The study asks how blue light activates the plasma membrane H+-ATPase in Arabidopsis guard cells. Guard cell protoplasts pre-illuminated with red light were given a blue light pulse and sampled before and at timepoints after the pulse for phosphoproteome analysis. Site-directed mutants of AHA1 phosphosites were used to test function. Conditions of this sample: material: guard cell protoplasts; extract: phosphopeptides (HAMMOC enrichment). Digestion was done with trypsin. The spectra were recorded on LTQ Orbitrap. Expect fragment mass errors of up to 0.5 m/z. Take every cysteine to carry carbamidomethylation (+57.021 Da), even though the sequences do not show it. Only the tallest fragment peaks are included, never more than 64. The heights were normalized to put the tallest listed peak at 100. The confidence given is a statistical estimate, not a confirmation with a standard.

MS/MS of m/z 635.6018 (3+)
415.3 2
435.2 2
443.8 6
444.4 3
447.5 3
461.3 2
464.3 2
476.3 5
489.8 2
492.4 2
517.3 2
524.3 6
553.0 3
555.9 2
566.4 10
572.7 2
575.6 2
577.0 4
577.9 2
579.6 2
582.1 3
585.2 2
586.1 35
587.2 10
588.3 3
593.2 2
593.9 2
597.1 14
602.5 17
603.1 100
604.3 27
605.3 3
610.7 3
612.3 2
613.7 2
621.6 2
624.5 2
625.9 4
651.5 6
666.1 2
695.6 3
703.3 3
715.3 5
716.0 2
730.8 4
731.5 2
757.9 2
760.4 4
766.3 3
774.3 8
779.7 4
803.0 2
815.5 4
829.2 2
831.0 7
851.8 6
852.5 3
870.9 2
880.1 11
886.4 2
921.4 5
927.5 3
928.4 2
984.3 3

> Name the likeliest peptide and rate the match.
SDNKAEEFGS[Phospho]GVQEAEK (confident)

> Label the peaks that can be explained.
476.3: y4
604.3: y5
703.3: y6
760.4: y7
927.5: y8
464.3: y8 2+
984.3: y9
566.4: y10 2+
774.3: b7
921.4: b8
715.3: b13 2+
880.1: b16 2+
886.4: y9-H3PO4
443.8: y9-H3PO4 2+
524.3: b10-H3PO4 2+
553.0: b11-H3PO4 2+
602.5: b12-H3PO4 2+
766.3: b15-H3PO4 2+
831.0: b16-H3PO4 2+
603.1: precursor-H3PO4 3+
605.3: y5 13C